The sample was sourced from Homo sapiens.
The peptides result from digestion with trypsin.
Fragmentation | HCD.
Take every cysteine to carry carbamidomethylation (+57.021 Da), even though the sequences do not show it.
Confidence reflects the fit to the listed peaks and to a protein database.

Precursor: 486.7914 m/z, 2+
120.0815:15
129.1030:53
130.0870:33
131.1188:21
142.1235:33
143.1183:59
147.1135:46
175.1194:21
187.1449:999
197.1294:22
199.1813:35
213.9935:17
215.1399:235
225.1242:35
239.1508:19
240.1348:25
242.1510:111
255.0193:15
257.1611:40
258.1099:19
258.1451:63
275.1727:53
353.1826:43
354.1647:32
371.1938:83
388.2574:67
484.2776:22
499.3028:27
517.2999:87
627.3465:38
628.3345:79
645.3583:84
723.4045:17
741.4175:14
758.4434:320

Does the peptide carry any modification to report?
Yes; deamidation on Q5.

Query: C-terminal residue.
Lysine (K)

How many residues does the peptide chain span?
It contains 8 residues.

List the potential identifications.
TLLQQ[Deamidated]LQK (confident, 99%)

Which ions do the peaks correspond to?
129.10 y(1)-18
130.09 y(1)-17
147.11 y(1)
187.14 a(2)
197.13 b(2)-18
215.14 b(2)
242.15 LQ internal
257.16 y(2)-18
258.11 QQ[Deamidated] internal
258.15 y(2)-17
275.17 y(2)
371.19 LQQ[Deamidated] internal
388.26 y(3)
484.28 LLQQ[Deamidated] internal
517.30 y(4)
628.33 y(5)-17
645.36 y(5)
741.42 y(6)-17
758.44 y(6)

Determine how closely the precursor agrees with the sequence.
The m/z should be 486.7898 in theory, so the error is +3.2 ppm.

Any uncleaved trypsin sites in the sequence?
The peptide contains none.

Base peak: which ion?
m/z 187.1449 corresponds to a(2), i.e. the first 2 residues (TL), charge 1+, minus CO.

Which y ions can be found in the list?
y1, y2, y3, y4, y5 and y6.